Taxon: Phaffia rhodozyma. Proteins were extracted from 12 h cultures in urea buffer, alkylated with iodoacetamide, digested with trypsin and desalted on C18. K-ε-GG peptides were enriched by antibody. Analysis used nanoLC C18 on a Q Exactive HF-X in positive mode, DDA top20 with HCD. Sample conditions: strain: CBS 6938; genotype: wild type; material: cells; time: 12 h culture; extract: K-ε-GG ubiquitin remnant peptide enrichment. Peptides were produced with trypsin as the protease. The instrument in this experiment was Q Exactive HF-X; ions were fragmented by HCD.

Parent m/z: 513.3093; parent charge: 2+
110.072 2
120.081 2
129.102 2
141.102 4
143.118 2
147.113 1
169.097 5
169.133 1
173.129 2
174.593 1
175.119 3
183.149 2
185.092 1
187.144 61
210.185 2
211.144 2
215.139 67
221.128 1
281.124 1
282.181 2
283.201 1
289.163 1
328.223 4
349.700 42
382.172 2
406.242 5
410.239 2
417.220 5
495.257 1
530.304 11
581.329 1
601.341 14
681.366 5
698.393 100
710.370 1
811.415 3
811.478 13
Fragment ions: 141.10 internal PA-CO, 169.10 internal PA, 175.12 y1, 183.15 internal LP-CO, 187.14 a2, 211.14 internal LP, 215.14 b2, 282.18 internal LPA, 289.16 y2, 328.22 b3, 349.70 y6²⁺, 406.24 y7²⁺, 410.24 internal PALQ, 417.22 y3, 530.30 y4, 601.34 y5, 681.37 y6-NH3, 698.39 y6, 811.48 y7
Candidate: TLLPALQNR, probability 99%
Monoisotopic mass: 1024.6029 Da
Intensity explained: 92%
Backbone bonds with an ion: 7 of 8
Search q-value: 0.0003
Protein match: Nucleolar protein involved in 40S ribosome biogenesis (A0A0F7SI16)
Protein positions: 95-103